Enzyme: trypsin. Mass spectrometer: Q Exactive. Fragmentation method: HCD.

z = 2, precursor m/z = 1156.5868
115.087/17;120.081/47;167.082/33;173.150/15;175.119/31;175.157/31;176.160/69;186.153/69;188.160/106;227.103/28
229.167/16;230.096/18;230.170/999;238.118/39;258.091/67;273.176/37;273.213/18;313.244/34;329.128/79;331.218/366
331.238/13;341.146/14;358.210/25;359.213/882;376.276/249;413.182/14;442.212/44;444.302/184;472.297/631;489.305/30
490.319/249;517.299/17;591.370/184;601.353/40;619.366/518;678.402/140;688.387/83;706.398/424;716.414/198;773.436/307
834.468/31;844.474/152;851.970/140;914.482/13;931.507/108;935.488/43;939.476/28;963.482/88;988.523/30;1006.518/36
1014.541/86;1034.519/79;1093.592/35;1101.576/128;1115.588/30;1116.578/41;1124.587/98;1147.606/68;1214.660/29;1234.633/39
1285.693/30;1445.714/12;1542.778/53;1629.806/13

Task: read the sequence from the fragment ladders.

The precursor m/z of 1156.5868 at charge 2+ translates to a neutral mass of 2311.159 Da.

y series | from C-terminus | start H2O + H+ (19.018):
y1 376.276: +357.258 = K(+229.16)
y2 490.319: +114.043 = N
y4 716.414: +226.095 = tentatively E + P, order unknown
y5 773.436: +57.022 = G
y6 844.474: +71.038 = A
y7 931.507: +87.033 = S
What remains between the final y ion and the whole peptide (MH+)? 1380.66 = a gap of unknown composition

We read the b series from the N-terminus, starting from a proton (1.007):
b1 359.213: +358.206 = E with the terminal +229.16
b2 472.297: +113.084 = L/I
b3 619.366: +147.069 = F
b4 706.398: +87.032 = S
b6 963.482: +257.084 = tentatively C(+57.02) + P, or E + Q, order unknown
b7 1034.519: +71.037 = A
b8 1147.606: +113.087 = L/I
b9 1234.633: +87.027 = S

Joining the ladders at b 1234.633 and y 931.507: 147.03 = M(+15.99)

These singly charged ions give only part of the sequence: [TMT6plex]-ELFS<gap 257.084>ALSM[Oxidation]SAG<gap 226.095>NK[TMT6plex]. L = Leu or Ile.

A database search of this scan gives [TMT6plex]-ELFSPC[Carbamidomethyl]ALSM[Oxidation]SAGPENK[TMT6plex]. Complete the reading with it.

Gap 257.084 -> PC[Carbamidomethyl] (257.083)
Gap 226.095 -> PE (226.095)
The peptide's calculated mass is 2311.159 Da.

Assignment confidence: confident
Assignments: 120.081 [imm F]; 227.103 [internal PE]; 230.096 [internal PC[Carbamidomethyl]-CO]; 230.170 [tag ion]; 258.091 [internal PC[Carbamidomethyl]]; 329.128 [internal PC[Carbamidomethyl]A]; 331.218 [a1]; 341.146 [internal PEN]; 359.213 [b1]; 376.276 [y1]; 442.212 [internal PC[Carbamidomethyl]AL]; 444.302 [a2]; 472.297 [b2]; 490.319 [y2]; 591.370 [a3]; 601.353 [b3-H2O]; 619.366 [b3]; 678.402 [a4]; 688.387 [b4-H2O]; 706.398 [b4]; 716.414 [y4]; 773.436 [y5]; 844.474 [y6]; 914.482 [y7-NH3]; 931.507 [y7]; 935.488 [a6]; 963.482 [b6]; 1006.518 [a7]; 1014.541 [y8-CH4SO]; 1034.519 [b7]; 1101.576 [y9-CH4SO]; 1124.587 [precursor-CH4SO++]; 1147.606 [b8]; 1214.660 [y10-CH4SO]; 1234.633 [b9]; 1285.693 [y11-CH4SO]; 1542.778 [y13-CH4SO]; 1629.806 [y14-CH4SO]